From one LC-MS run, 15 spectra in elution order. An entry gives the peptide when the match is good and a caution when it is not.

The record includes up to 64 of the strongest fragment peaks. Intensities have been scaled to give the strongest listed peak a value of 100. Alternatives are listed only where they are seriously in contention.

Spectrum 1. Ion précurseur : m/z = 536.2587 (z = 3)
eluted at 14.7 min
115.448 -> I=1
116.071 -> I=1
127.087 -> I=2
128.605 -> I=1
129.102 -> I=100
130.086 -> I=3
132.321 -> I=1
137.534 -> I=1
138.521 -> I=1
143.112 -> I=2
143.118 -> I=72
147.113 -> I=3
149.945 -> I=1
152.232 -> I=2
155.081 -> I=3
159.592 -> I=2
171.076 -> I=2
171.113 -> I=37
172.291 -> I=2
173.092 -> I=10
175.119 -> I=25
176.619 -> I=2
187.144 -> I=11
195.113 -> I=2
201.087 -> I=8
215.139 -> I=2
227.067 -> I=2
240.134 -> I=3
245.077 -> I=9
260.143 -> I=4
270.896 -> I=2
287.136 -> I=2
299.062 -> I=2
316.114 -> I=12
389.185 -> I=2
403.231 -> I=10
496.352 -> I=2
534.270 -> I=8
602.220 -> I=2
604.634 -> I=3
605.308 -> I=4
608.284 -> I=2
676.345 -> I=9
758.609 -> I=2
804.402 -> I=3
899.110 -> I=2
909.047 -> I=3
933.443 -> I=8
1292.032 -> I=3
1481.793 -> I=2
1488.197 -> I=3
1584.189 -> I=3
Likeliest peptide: VAEDMKEQAAMVER, 99%
Explained intensity: 56%
Fragment matches: a2 143.118; b2 171.113; int(AE-28) 173.092; y1 175.119; int(AE) 201.087; int(ED-18) 227.067; int(ED) 245.077; int(MK) 260.143; y2-17 287.136; int(AED) 316.114; int(MKE) 389.185; y3 403.231; y4 534.270; y5 605.308; y6 676.345; y7 804.402; y8 933.443

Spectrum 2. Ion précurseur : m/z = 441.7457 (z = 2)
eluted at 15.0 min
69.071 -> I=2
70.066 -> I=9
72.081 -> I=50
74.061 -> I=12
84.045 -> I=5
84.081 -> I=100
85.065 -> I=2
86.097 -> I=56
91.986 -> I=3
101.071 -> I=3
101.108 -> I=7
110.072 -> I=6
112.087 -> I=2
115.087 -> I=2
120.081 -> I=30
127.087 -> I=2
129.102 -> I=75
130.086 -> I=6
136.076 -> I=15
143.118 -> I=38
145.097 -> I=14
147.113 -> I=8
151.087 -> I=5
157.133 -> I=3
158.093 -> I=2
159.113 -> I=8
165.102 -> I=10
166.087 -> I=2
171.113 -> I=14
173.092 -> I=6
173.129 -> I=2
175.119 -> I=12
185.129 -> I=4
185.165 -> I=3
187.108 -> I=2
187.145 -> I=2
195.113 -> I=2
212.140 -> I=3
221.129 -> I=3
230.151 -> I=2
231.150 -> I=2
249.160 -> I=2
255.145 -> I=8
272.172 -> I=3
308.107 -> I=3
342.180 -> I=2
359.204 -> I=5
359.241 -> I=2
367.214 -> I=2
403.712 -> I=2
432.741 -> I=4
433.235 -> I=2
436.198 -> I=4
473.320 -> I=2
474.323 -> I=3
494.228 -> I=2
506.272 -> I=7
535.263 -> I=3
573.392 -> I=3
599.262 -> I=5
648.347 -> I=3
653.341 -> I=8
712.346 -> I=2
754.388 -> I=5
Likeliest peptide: KTFFSPR, 99%
Explained intensity: 36%
Fragment matches: imm(P) 70.066; imm(T) 74.061; imm(K-17) 84.081; a1 101.108; imm(R-17) 112.087; imm(F) 120.081; y1-17 158.093; y1 175.119; b2-18 212.140; b2 230.151; y2-17 255.145; y2 272.172; y3-17 342.180; y3 359.204; prec-18^2 432.741; prec-17^2 433.235; y4 506.272; y5 653.341; y6 754.388

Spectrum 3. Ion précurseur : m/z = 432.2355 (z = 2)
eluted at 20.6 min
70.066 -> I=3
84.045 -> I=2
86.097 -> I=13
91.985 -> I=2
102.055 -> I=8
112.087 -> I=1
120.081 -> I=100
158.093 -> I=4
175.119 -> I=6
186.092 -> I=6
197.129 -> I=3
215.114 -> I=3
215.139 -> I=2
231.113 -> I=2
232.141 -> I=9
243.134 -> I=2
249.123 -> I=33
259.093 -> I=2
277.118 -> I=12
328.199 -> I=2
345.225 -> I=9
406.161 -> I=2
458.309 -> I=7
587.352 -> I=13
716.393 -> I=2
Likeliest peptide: FEEILGR, 99%
Explained intensity: 94%
Fragment matches: imm(E-18) 84.045; imm(L/I) 86.097; imm(E) 102.055; imm(R-17) 112.087; imm(F) 120.081; y1-17 158.093; y1 175.119; y2-17 215.114; int(EI-28) 215.139; y2 232.141; int(EI) 243.134; a2 249.123; int(EE) 259.093; b2 277.118; y3-17 328.199; y3 345.225; b3 406.161; y4 458.309; y5 587.352; y6 716.393

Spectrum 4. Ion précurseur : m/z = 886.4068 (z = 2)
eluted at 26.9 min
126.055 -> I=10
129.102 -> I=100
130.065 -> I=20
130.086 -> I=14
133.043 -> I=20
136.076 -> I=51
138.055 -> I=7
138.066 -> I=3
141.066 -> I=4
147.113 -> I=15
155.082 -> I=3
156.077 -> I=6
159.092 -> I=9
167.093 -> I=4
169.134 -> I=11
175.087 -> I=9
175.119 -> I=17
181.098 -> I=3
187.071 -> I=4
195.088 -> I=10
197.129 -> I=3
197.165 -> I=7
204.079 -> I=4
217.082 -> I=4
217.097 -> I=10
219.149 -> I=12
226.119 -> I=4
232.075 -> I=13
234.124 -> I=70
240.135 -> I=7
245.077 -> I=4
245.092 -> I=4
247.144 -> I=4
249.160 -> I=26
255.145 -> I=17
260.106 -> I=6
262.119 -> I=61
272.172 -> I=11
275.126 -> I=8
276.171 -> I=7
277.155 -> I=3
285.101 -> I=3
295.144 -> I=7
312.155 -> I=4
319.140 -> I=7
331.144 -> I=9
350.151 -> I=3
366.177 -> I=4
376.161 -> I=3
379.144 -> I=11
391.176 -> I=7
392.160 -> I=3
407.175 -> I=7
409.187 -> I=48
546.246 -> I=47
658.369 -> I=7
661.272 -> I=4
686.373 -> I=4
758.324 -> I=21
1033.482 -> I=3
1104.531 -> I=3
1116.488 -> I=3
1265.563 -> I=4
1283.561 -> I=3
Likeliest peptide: NFFVC[+57.0215]AFKPDGGC[+57.0215]PR, 99%
Explained intensity: 44%
Fragment matches: imm(C(cam)) 133.043; y1 175.119; a2 234.124; b2-17 245.092; y2-17 255.145; b2 262.119; y2 272.172; int(VC[+57.0215]A) 331.144; int(C[+57.0215]AF) 379.144; b3-18 391.176; b3-17 392.160; int(FVC[+57.0215]) 407.175; b3 409.187; y5 546.246; y6 661.272; y7 758.324; y9 1033.482; y10 1104.531

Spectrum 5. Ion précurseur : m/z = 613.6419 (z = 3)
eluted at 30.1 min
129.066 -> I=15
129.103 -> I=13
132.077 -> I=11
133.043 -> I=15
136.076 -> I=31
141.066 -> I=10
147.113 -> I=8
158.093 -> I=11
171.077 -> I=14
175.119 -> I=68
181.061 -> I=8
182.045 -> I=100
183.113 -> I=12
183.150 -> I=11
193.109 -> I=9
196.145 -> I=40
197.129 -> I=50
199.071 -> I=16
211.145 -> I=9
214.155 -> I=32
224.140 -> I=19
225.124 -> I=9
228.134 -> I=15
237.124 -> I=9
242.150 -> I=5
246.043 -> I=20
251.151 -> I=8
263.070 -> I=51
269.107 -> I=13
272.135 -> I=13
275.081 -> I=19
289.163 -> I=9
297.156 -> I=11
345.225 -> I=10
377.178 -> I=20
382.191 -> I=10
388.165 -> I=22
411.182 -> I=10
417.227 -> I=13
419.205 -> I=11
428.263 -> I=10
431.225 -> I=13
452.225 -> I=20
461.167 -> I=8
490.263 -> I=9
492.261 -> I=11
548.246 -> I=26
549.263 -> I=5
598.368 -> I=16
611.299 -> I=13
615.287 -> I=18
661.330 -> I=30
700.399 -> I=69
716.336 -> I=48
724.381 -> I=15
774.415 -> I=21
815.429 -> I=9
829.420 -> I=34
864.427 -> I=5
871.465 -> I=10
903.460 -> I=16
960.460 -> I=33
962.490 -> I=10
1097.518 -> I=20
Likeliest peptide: QLLNC[+57.0215]LHMITYYNR, 99%
Explained intensity: 38%
Fragment matches: imm(C(cam)) 133.043; imm(Y) 136.076; y1-17 158.093; y1 175.119; a2 214.155; b2-18 224.140; b2-17 225.124; b2 242.150; y2-17 272.135; y2 289.163; int(LHM) 382.191; int(LNC[+57.0215]) 388.165; int(C[+57.0215]LH) 411.182; b7-18^2 431.225; y3 452.225; y8^2 549.263; b5-18 611.299; y4 615.287; y5 716.336; b6-18 724.381; y6 829.420; y7 960.460; y8 1097.518
Another precursor seems to contribute: DM[+15.9949]FDPIISDR, charge 2, m/z 612.78; its peaks: b2 263.070; y3 377.178; y4 490.263; y6 700.399; y7 815.429; y8 962.490

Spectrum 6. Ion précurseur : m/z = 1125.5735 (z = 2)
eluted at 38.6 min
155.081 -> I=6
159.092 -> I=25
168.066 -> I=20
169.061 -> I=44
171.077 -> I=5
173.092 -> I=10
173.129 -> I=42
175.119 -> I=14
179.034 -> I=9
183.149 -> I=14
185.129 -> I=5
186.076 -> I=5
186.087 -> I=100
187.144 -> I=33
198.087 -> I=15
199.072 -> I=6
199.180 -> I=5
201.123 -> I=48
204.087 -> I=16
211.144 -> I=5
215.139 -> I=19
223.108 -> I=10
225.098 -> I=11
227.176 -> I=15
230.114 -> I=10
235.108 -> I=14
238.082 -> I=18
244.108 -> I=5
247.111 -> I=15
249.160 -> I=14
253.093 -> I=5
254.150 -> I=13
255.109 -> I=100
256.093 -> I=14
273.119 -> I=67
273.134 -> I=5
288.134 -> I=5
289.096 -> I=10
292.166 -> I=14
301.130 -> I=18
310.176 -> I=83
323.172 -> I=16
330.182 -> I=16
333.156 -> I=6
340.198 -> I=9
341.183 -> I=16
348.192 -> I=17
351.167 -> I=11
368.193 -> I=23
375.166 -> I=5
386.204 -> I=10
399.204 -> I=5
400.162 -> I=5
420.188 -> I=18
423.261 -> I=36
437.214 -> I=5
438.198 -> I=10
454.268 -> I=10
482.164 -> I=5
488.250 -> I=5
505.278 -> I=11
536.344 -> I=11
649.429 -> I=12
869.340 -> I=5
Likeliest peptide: GQSLFSLATQSHDNDLLLYK, 90%
Explained intensity: 62%
Fragment matches: int(AT-18) 155.081; b2-17 169.061; int(AT) 173.092; int(SL-28) 173.129; int(LA) 185.129; b2 186.087; int(LL-28) 199.180; int(SL) 201.123; int(SH) 225.098; int(LL) 227.176; int(TQ) 230.114; int(FS) 235.108; int(HD) 253.093; b3-18 255.109; b3-17 256.093; b3 273.119; y2-18 292.166; y2 310.176; int(SLF-18) 330.182; int(SLF) 348.192; b4-18 368.193; b4 386.204; y3 423.261; int(HDND) 482.164; y4 536.344; y5 649.429

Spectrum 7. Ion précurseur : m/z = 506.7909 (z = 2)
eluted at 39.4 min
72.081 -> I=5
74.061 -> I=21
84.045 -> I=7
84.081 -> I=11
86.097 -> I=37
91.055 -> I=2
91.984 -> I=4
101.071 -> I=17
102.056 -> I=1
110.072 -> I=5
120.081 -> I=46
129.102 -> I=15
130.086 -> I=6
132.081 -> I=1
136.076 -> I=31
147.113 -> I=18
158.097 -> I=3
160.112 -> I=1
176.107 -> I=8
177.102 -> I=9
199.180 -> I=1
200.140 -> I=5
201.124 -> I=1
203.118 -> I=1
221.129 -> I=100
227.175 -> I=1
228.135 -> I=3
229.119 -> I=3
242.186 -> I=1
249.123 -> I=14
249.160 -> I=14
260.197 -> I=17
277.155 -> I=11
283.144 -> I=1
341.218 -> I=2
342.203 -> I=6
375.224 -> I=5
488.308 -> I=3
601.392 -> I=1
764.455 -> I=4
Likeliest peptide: TFYLLDLK, 99%
Explained intensity: 83%
Fragment matches: a1 74.061; imm(K-17) 84.081; imm(L/I) 86.097; imm(F) 120.081; y1-18 129.102; y1-17 130.086; imm(Y) 136.076; y1 147.113; int(LL-28) 199.180; int(LD-28) 201.124; a2 221.129; int(LL) 227.175; int(LD) 229.119; y2-18 242.186; b2 249.123; int(YL-28) 249.160; y2 260.197; int(YL) 277.155; int(LLD) 342.203; y3 375.224; y4 488.308; y5 601.392; y6 764.455

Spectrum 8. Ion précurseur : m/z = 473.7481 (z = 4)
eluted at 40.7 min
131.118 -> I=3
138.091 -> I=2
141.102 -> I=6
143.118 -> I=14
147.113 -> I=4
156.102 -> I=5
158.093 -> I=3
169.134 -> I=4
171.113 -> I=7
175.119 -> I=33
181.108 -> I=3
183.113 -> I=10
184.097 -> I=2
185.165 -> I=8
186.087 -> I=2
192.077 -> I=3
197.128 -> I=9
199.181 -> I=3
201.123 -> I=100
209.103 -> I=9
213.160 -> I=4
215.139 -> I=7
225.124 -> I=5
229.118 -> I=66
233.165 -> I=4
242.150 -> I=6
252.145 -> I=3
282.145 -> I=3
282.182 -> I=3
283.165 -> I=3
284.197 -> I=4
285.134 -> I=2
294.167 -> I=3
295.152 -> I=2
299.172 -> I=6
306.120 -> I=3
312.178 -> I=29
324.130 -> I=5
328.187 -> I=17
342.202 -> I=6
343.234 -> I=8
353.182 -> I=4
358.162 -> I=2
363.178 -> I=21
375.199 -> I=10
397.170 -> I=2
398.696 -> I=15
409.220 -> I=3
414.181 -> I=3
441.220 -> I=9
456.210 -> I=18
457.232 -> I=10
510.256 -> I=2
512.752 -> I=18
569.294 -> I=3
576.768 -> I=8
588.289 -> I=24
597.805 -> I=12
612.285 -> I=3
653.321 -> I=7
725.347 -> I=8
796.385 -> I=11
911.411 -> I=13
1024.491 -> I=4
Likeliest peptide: DLVELQGLIDAHFEHR, 99%
Explained intensity: 80%
Fragment matches: int(GL-28) 143.118; y1-17 158.093; int(GL) 171.113; y1 175.119; int(AH-28) 181.108; int(LV-28) 185.165; int(QG) 186.087; a2 201.123; int(AH) 209.103; int(LV) 213.160; b2 229.118; int(LQ) 242.150; int(GLI) 284.197; int(HF) 285.134; y2-18 294.167; y2-17 295.152; int(LQG) 299.172; y2 312.178; int(DAH) 324.130; b3 328.187; int(LVE) 342.202; y5^2 363.178; y6^2 398.696; y3 441.220; y7^2 456.210; b4 457.232; y8^2 512.752; y9^2 569.294; y4 588.289; y10^2 597.805; y11-17^2 653.321; y5 725.347; y6 796.385; y7 911.411; y8 1024.491

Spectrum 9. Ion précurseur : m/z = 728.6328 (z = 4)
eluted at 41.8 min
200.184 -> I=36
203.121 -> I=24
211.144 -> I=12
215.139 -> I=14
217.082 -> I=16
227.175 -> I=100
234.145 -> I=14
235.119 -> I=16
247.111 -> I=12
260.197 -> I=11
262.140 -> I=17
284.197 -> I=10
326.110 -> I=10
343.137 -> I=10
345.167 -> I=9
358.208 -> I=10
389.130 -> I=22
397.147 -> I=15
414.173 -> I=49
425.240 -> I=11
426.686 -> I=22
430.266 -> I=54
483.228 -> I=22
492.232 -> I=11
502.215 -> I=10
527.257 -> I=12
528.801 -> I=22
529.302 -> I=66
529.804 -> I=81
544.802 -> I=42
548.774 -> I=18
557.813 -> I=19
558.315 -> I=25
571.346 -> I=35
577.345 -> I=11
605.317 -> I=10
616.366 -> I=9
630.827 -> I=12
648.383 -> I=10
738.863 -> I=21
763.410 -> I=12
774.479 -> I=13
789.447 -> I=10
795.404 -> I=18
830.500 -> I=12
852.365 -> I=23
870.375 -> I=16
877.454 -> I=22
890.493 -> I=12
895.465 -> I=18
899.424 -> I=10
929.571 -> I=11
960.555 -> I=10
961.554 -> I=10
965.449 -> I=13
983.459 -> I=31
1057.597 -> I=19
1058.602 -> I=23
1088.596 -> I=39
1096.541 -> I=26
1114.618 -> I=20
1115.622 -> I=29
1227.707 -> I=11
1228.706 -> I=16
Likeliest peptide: HPQEGSFSLLILLTDGDPTTGETNLKK, 90%
Explained intensity: 29%
Fragment matches: b2 235.119; b3-18 345.167; int(TDGD) 389.130; b8-18^2 426.686; b9-18^2 483.228; b9^2 492.232; y10^2 544.802; b10^2 548.774; b11^2 605.317; y12^2 630.827; y14^2 738.863; y7 789.447; y15^2 795.404; b8-18 852.365; b8 870.375; y8 890.493; b9-18 965.449; b9 983.459; y10 1088.596; b10 1096.541

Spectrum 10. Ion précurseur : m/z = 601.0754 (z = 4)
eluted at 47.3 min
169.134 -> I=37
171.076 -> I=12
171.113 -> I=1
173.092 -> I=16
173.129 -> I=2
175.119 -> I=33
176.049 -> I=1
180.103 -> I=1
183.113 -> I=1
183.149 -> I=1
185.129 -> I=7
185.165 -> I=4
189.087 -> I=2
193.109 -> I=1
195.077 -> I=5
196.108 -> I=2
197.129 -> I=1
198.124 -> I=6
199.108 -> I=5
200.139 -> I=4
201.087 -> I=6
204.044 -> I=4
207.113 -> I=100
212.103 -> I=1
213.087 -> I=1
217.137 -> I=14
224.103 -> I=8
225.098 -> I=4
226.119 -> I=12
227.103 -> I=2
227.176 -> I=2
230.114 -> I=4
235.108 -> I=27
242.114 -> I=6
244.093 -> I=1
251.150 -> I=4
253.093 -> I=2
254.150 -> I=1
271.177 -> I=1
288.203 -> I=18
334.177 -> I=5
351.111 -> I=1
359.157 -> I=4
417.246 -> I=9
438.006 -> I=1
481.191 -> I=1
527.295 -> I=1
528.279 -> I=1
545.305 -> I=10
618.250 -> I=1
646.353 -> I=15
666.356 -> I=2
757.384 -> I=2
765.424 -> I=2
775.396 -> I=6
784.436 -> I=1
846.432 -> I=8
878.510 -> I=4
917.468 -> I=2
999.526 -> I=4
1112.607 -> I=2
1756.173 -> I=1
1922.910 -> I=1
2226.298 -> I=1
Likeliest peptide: SFVISHLTNILASTAAETQELR, 99%
Explained intensity: 68%
Fragment matches: int(ST-18) 171.076; int(TA) 173.092; y1 175.119; int(LA) 185.129; int(ST) 189.087; int(AE) 201.087; a2 207.113; int(TQ-18) 212.103; int(SH) 225.098; int(IL) 227.176; int(TQ) 230.114; b2 235.108; int(HL) 251.150; y2-17 271.177; y2 288.203; b3 334.177; int(ETQ) 359.157; y3 417.246; y4-18 527.295; y4-17 528.279; y4 545.305; y5 646.353; y6-18 757.384; y6 775.396; b7 784.436; y7 846.432; y8 917.468; b9 999.526; b10 1112.607

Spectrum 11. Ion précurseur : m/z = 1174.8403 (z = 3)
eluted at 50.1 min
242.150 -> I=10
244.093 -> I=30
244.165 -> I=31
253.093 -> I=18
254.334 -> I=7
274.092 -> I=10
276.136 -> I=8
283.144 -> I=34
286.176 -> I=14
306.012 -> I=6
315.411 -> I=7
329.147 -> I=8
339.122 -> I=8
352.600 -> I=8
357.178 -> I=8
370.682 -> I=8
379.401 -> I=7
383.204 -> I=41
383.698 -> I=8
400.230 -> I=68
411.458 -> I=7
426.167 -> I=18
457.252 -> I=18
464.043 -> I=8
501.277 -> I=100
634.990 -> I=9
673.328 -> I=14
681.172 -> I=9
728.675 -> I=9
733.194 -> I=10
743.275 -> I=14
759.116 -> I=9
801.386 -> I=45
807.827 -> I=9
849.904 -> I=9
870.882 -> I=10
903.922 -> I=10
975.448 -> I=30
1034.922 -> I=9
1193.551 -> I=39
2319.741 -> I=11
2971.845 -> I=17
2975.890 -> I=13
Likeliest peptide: HDTGC[+57.0215]TAGSGMDSMGVFYDAGLVFASSGAGDTPQR, 60%
Fragment matches: int(AGL) 242.150; int(DAG) 244.093; b2 253.093; int(DAGL) 357.178; y3-17 383.204; y3 400.230; int(FYD) 426.167; y4 501.277; y6 673.328; b7 743.275; y8 801.386; y10 975.448; y12 1193.551

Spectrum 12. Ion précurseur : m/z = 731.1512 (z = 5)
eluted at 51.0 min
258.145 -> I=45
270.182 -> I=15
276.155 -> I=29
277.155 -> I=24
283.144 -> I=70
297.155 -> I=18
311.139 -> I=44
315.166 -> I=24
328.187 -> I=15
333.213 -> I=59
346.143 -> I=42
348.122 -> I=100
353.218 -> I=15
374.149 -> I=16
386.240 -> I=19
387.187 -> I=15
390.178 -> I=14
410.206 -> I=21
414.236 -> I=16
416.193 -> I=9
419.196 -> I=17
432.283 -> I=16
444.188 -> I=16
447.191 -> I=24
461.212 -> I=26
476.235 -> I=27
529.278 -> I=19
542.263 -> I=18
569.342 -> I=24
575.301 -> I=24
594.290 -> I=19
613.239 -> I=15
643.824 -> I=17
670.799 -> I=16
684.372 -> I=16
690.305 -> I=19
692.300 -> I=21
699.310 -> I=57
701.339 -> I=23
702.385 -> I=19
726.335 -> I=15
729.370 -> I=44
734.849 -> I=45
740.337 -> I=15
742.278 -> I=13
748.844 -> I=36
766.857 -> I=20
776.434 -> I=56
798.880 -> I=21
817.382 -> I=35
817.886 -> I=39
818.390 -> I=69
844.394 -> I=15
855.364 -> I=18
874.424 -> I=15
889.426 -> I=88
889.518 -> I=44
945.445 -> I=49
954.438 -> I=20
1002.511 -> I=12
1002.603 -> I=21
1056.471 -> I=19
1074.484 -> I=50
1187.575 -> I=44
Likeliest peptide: LSNVNQMEHGETGVVFYLTMDVLETDC[+57.0215]HVVSK, 99%
Explained intensity: 56%
Fragment matches: int(TGV) 258.145; b3-18 297.155; b3 315.166; int(DVL) 328.187; y3 333.213; int(MDV) 346.143; int(TMD) 348.122; int(NQM) 374.149; a4 386.240; int(ETGV) 387.187; int(VFY) 410.206; b4 414.236; y4 432.283; int(TMDV) 447.191; y5 569.342; y10^2 594.290; y11^2 643.824; b12^2 670.799; b13-18^2 690.305; b13^2 699.310; y12^2 701.339; y6 729.370; b14-17^2 740.337; b14^2 748.844; y13^2 766.857; y14^2 817.382; y14^2+i 817.886; y14^2+2i 818.390; y7 844.394; y8 945.445; y9-18 1056.471; y9 1074.484; y10 1187.575

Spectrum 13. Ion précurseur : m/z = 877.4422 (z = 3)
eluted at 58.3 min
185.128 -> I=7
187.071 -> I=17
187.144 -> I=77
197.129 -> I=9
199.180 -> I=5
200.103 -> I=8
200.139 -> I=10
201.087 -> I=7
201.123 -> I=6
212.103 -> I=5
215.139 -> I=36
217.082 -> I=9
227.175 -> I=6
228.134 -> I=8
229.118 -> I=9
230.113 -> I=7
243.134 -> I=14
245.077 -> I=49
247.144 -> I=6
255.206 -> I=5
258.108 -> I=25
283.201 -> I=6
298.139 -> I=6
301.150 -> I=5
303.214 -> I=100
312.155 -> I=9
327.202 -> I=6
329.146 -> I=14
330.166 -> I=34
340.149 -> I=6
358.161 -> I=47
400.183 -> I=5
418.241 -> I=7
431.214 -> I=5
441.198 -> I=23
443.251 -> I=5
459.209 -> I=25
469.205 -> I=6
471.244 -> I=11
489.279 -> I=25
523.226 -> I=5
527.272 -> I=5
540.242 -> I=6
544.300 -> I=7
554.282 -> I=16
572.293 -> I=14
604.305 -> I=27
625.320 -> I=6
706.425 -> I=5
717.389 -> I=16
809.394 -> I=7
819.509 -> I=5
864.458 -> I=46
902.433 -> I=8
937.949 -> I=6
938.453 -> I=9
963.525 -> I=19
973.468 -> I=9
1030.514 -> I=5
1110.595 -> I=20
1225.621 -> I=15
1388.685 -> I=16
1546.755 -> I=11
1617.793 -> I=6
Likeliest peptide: TLDELIAAGEAGTYDFVFIDADKR, 99%
Explained intensity: 90%
Fragment matches: int(IA) 185.128; int(GE) 187.071; a2 187.144; b2-18 197.129; int(LI-28) 199.180; int(AAG) 200.103; int(EA) 201.087; int(LD-28) 201.123; int(AGT-18) 212.103; b2 215.139; int(DE-28) 217.082; int(LI) 227.175; int(LD) 229.118; int(AGT) 230.113; int(EL) 243.134; int(DE) 245.077; int(FV) 247.144; int(AGE) 258.108; y2 303.214; b3-18 312.155; int(AAGE) 329.146; b3 330.166; int(LDE-18) 340.149; int(LDE) 358.161; y3 418.241; a4 431.214; b4-18 441.198; b4 459.209; int(LDEL) 471.244; y4 489.279; a5 544.300; b5-18 554.282; b5 572.293; y5 604.305; y6 717.389; y14^2 809.394; y7 864.458; y16^2 902.433; y17^2 937.949; y17^2+i 938.453; y8 963.525; y18^2 973.468; y9 1110.595; y10 1225.621; y11 1388.685; y13 1546.755; y14 1617.793

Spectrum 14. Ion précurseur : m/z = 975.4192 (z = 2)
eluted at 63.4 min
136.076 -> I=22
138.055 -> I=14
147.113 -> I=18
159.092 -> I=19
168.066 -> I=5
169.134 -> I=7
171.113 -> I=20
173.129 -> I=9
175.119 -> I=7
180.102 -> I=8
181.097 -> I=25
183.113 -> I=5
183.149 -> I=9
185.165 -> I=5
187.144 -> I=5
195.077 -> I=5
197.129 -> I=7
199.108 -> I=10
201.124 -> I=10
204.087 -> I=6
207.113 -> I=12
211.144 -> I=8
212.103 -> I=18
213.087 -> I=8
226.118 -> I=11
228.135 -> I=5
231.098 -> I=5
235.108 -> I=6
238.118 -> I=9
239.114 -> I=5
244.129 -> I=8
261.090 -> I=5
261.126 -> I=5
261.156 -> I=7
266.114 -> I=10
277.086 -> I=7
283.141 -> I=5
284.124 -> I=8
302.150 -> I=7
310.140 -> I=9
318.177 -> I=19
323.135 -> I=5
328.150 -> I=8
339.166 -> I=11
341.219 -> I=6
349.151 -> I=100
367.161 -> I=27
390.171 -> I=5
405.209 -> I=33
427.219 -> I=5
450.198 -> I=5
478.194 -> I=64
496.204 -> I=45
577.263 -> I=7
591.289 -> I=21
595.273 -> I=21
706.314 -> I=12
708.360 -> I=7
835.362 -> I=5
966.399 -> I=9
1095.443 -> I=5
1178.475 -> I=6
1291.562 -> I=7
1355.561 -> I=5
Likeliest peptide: [-17.0265]-QGPTEVLM[+15.9949]EMEDWSGNK, 99%
Explained intensity: 72%
Fragment matches: y1 147.113; imm(W) 159.092; int(PT-28) 171.113; int(PT-18) 181.097; int(PT) 199.108; int(TE-18) 213.087; int(TE) 231.098; a3 238.118; y2-17 244.129; int(EM) 261.090; int(LM[+15.9949]) 261.126; y2 261.156; b3 266.114; int(M[+15.9949]E) 277.086; int(PTE-18) 310.140; y3 318.177; int(PTE) 328.150; a4 339.166; b4-18 349.151; b4 367.161; int(LM[+15.9949]E) 390.171; y4 405.209; int(PTEV) 427.219; b5-18 478.194; b5 496.204; b6-18 577.263; y5 591.289; b6 595.273; y6 706.314; b7 708.360; y7 835.362; y8 966.399; y9 1095.443; y10-64 1178.475; y11-64 1291.562; y11 1355.561

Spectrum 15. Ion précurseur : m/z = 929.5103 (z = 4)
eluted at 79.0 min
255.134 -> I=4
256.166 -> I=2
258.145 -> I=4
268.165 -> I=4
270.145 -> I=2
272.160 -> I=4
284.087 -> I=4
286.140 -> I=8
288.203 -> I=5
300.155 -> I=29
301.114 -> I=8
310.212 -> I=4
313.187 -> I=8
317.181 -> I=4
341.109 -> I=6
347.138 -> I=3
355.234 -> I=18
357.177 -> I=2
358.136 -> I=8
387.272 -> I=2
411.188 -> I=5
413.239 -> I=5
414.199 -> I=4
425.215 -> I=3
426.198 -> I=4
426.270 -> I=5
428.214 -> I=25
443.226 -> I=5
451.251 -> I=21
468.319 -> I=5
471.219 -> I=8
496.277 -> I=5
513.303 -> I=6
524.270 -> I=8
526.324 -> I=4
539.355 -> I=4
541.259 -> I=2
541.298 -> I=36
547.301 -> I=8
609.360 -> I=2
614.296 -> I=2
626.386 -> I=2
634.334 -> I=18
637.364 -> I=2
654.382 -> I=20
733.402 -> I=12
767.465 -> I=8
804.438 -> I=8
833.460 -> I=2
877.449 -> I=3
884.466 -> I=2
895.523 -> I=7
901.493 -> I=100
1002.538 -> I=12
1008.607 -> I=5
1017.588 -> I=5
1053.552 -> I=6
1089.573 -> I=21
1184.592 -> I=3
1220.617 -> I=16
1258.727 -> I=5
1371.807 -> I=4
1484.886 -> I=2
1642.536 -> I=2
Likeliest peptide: DAIQLIIQIAAANGIGHLVIGQDGIMSTPAVSC[+57.0215]VIR, 90%
Explained intensity: 83%
Fragment matches: int(IAA) 256.166; int(AVS) 258.145; int(PAV) 268.165; int(TPA) 270.145; a3 272.160; int(DGI) 286.140; y2 288.203; b3 300.155; int(GQD) 301.114; int(AIQ) 313.187; int(VSC[+57.0215]) 347.138; int(IQL) 355.234; int(STPA) 357.177; int(GQDG) 358.136; y3 387.272; b4-17 411.188; int(IGQD) 414.199; int(AIQL) 426.270; b4 428.214; y8^2 451.251; int(IQLI) 468.319; a5 513.303; b5-17 524.270; b5 541.298; y4 547.301; int(PAVSC[+57.0215]V) 614.296; a6 626.386; y5 634.334; b6 654.382; y6 733.402; b7 767.465; y7 804.438; y8-17 884.466; b8 895.523; y8 901.493; y9 1002.538; b9 1008.607; y10 1089.573; y11 1220.617

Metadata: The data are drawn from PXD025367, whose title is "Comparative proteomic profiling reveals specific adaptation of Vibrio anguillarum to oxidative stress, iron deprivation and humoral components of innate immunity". Sample conditions: organism: Vibrio anguillarum. Protein cleavage by trypsin. Acquisition details: instrument Q Exactive, fragmentation HCD.